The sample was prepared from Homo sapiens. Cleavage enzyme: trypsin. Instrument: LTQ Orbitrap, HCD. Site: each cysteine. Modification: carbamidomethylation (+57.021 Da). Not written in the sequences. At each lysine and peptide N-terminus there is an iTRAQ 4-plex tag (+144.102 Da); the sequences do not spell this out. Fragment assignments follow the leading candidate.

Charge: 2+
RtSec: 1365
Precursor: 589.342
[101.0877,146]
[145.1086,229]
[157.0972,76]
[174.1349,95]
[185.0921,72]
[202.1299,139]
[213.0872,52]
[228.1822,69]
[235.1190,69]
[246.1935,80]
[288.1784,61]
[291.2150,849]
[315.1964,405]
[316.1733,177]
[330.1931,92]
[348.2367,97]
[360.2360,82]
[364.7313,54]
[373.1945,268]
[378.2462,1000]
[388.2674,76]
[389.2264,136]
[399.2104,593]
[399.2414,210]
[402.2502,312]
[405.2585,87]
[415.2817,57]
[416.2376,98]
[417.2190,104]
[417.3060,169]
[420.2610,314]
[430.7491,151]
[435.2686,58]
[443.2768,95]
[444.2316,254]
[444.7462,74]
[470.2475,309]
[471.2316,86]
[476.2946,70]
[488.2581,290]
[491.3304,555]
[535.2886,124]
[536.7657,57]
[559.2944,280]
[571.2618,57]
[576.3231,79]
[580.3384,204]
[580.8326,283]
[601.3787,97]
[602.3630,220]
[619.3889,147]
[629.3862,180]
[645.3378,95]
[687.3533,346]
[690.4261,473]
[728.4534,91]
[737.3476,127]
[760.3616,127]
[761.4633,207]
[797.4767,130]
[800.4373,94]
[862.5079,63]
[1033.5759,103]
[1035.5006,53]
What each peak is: 291.2150 = y1 +K, 378.2462 = y2 +S, 491.3304 = y3 +L, 619.3889 = y4 +Q, 690.4261 = y5 +A, 761.4633 = y6 +A, 862.5079 = y7 +T, 202.1299 = b1 +G, 316.1733 = b2 +N, 417.2190 = b3 +T, 488.2581 = b4 +A, 559.2944 = b5 +A, 687.3533 = b6 +Q, 800.4373 = b7 +L, 360.2360 = y2-H2O, 601.3787 = y4-H2O, 602.3630 = y4-NH3, 399.2104 = b3-H2O, 470.2475 = b4-H2O, 471.2316 = b4-NH3, 174.1349 = a1, 288.1784 = a2, 389.2264 = a3, 580.3384 = parent-H2O 2+, 580.8326 = parent-NH3 2+, 145.1086 = tag ion
Rank 1: GNTAAQLSK (99%)
Molecular formula: C44[13C]6H88N14[15N]2O16
Share of listed intensity explained: 60%
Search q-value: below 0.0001
Protein: Leukocyte elastase inhibitor (SERPINB1, P30740)
Protein positions: 48-56
Taxon: Homo sapiens